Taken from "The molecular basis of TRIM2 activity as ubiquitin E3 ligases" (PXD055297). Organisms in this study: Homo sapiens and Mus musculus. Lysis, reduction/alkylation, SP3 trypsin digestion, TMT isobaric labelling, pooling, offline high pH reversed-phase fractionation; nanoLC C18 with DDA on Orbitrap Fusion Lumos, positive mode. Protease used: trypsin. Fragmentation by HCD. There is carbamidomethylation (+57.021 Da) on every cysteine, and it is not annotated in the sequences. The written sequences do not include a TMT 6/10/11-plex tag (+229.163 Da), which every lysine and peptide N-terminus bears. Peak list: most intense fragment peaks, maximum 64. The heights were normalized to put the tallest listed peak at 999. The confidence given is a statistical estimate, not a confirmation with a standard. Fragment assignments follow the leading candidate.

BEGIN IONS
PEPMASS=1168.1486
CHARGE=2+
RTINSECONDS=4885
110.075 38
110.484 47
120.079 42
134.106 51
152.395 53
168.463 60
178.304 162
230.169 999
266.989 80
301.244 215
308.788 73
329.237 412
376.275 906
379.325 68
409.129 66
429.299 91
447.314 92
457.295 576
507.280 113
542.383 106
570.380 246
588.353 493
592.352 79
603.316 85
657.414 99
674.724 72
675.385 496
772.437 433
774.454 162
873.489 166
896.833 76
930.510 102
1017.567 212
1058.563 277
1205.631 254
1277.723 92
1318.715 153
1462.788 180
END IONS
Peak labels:
376.275,y1 +K
588.353,y3 +PD
675.385,y4 +S
774.454,y5 +V
1017.567,y8 +GSV
1277.723,y10 +FL
329.237,b1 +V
457.295,b2 +Q
570.380,b3 +I
657.414,b4 +S
772.437,b5 +D
873.489,b6 +T
930.510,b7 +G
1058.563,b8 +Q
1205.631,b9 +F
1318.715,b10 +L
301.244,a1
429.299,a2
542.383,a3
120.079,imm F
230.169,intact tag
Matches:
  VQISDTGQFLGSVVSPDK (99%)
Chemical formula: C98[13C]8H173N23[15N]2O33; Calculated mass: 2334.2837 Da; Matched intensity: 82%; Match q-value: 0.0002; Observed mass: 2334.283 Da; Stretches of unproven order: G11-V13, P16-D17